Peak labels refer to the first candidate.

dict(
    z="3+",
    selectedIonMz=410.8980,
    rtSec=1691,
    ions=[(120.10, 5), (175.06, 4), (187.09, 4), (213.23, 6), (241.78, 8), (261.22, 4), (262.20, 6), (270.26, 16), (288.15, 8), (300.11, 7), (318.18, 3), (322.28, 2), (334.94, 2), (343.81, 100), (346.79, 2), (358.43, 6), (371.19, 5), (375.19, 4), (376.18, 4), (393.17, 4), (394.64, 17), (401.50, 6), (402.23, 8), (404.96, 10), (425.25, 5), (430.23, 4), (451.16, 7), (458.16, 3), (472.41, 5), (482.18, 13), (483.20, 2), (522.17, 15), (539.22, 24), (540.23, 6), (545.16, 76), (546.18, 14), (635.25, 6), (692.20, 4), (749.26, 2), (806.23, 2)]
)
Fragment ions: 175.06 (y(1)), 288.15 (y(2)), 425.25 (y(3)), 482.18 (y(4)), 241.78 (y(4)^2), 539.22 (y(5)), 270.26 (y(5)^2), 343.81 (y(6)^2), 430.23 (b(2)), 545.16 (b(3)), 346.79 (b(4)^2), 749.26 (b(5)), 375.19 (b(5)^2), 472.41 (b(7)^2), 522.17 (y(5)-17), 394.64 (b(6)-18^2), 402.23 (a(2)), 404.96 (prec-18^3), 120.10 (Imm-F), 483.20 (y(4) iso1), 540.23 (y(5) iso1), 546.18 (b(3) iso1)
Rank 1: (tmt)-SLDFGGHLR
Estimated confidence: 99%
Alternative assignments: nothing close
Modifications: a TMT 6/10/11-plex tag on the N-terminus
Calculated mass: 1229.6720 Da
Error: +0.2 ppm
Intensity explained: 81%
Cleavages seen: 7 of 8
Source protein: tRNA (34-2'-O)-methyltransferase regulator WDR6 (WDR6, Q9NNW5)
Position in protein: 43-51
Protein's organism: Homo sapiens
Residues the ladder does not order: S1-L2

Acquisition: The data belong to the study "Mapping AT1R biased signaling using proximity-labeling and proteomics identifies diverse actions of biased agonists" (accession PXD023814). The sample material stems from Homo sapiens. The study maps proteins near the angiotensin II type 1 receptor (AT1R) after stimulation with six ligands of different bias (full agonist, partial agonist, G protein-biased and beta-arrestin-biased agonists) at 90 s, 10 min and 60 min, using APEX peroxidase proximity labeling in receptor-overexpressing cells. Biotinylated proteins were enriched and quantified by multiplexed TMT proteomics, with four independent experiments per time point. The sample: material: cells (streptavidin-enriched proximity-labeled proteins); genotype: doxycycline-inducible AT1R-APEX overexpression; extract: biotin-streptavidin enrichment; method: TMT multiplexed labeling, Orbitrap. Digest: trypsin. Acquired with CID fragmentation. MS2 resolution: low (0.5 m/z tolerance).